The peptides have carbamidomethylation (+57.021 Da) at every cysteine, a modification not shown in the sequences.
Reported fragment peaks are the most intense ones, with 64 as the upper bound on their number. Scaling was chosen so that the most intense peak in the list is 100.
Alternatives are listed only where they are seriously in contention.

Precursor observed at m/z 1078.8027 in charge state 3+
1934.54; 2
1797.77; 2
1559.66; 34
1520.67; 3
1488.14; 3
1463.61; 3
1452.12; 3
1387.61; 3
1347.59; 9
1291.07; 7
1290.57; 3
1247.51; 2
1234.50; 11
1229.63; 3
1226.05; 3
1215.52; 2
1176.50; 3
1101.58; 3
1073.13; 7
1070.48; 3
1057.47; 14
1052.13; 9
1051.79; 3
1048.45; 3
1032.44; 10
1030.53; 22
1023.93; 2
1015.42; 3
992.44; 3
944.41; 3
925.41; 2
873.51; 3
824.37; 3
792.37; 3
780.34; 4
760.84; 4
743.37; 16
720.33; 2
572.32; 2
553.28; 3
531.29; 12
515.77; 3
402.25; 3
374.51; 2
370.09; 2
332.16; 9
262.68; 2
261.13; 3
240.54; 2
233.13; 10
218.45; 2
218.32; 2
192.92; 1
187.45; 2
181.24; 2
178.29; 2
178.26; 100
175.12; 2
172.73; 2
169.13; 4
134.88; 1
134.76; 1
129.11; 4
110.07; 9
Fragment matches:
m/z 110.07: imm H
m/z 175.12: y1+
m/z 233.13: a2+
m/z 261.13: b2+
m/z 332.16: b3+
m/z 402.25: y3+
m/z 531.29: y4+
m/z 720.33: b7-CH4SO+
m/z 743.37: y6+
m/z 760.84: b14-H2O++
m/z 780.34: y13++
m/z 944.41: b17++
m/z 992.44: b18-NH3++
m/z 1015.42: y17++
m/z 1032.44: y8+
m/z 1057.47: p-CH4SO+++
m/z 1073.13: p-NH3+++
m/z 1176.50: y20++
m/z 1226.05: y21++
m/z 1234.50: y10+
m/z 1290.57: y22++
m/z 1291.07: y22++ iso1
m/z 1347.59: y11+
m/z 1387.61: y24++
m/z 1452.12: y25++
m/z 1520.67: b14-H2O+
m/z 1559.66: y13+
m/z 1797.77: y15+
Leading candidate: M[Oxidation]IAEGHEVANHTMTHPDLSDCEPDEVQR
Reliability: 99%
Close rivals: none
Elemental formula: C131H204N40O50S3
Matched intensity: 48%
Bond coverage: 16 of 27
Species: Rhizobium etli
Observed mass: 3233.386 Da

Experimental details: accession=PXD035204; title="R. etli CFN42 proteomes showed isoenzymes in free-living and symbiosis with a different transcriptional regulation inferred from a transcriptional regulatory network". Sample from Rhizobium etli CFN 42. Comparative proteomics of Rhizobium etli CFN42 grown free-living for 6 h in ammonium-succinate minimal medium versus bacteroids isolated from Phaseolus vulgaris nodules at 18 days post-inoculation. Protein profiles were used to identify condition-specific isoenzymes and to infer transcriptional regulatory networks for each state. Protease for the digest: trypsin. Recorded with HCD fragmentation (instrument: LTQ).